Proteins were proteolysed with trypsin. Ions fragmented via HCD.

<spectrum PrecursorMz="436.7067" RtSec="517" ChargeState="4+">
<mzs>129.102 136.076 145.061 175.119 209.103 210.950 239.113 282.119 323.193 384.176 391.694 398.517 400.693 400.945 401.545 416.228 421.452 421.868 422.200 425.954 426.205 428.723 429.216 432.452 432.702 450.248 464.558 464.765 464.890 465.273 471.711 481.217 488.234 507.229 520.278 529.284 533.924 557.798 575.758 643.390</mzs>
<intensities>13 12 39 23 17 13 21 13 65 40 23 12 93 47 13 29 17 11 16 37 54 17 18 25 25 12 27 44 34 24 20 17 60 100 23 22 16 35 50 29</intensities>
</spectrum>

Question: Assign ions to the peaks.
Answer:
* 507.229 = y8++
* 400.693 = y14++++
* 488.234 = y13+++
* 575.758 = y9++
* 400.945 = y14++++ isotope
* 384.176 = y9+++
* 145.061 = b1+
* 464.890 = y12+++ isotope
* 464.558 = y12+++
* 432.702 = prec-NH3++++ isotope
* 432.452 = prec-NH3++++
* 175.119 = y1+
* 391.694 = y6++
* 471.711 = y7++
* 481.217 = b5+
* 422.200 = y10+++ isotope
* 533.924 = y14+++
* 282.119 = b2+
* 421.868 = y10+++

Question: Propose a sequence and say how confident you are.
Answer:
1) (+43.01)-THAGALHAC(+57.02)PHC(+57.02)GRR 99%